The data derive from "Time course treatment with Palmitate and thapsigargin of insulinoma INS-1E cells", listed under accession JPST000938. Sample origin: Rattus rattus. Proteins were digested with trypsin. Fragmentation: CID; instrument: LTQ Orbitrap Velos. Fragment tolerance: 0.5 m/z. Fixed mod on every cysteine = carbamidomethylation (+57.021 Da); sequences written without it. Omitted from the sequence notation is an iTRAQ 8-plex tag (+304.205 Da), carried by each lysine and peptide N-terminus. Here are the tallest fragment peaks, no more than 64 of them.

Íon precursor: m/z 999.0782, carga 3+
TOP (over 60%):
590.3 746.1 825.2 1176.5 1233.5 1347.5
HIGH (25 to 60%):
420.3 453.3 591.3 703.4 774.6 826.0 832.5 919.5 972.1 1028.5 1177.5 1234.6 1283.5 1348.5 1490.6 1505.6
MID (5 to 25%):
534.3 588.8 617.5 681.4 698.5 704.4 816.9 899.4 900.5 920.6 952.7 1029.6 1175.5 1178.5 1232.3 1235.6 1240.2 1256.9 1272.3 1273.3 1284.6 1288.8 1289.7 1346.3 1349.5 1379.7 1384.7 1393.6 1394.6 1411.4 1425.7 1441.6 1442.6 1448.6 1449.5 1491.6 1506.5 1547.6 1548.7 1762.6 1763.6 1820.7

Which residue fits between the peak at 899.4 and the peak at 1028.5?
Observed difference: 129.1. Matching residue: glutamate (E). Residue mass: 129.0.

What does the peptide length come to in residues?
The peptide is 22 residues long.

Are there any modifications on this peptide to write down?
Yep: dioxidation on W4 and oxidation on M6.

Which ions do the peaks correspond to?
453.3 is y3, 590.3 is y4, 703.4 is y5, 832.5 is y6, 919.5 is y7, 1176.5 is y9, 1233.5 is y10, 617.5 is y10++, 1393.6 is y11, 1490.6 is y12, 746.1 is y12++, 1547.6 is y13, 774.6 is y13++, 825.2 is y14++, 1820.7 is y16, 1288.8 is y21++, 420.3 is b1, 534.3 is b2, 681.4 is b3, 899.4 is b4, 1028.5 is b5, 1175.5 is b6, 1347.5 is b8, 1448.6 is b9, 1505.6 is b10, 1762.6 is b12, 1272.3 is b19++, 1411.4 is b21++, 588.8 is y9++ or y15+++, 591.3 is y4 M+1, 704.4 is y5 M+1, 900.5 is b4 M+1, 920.6 is y7 M+1, 1029.6 is b5 M+1, 1177.5 is y9 M+1, 1234.6 is y10 M+1, 1348.5 is b8 M+1, 1394.6 is y11 M+1, 1449.5 is b9 M+1, 1491.6 is y12 M+1, 1506.5 is b10 M+1, 1548.7 is y13 M+1, 1763.6 is b12 M+1

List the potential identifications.
DNFW(+31.99)EM(+15.99)GDTGPCGPCSEIHYDR
Confidence in the match: 0.90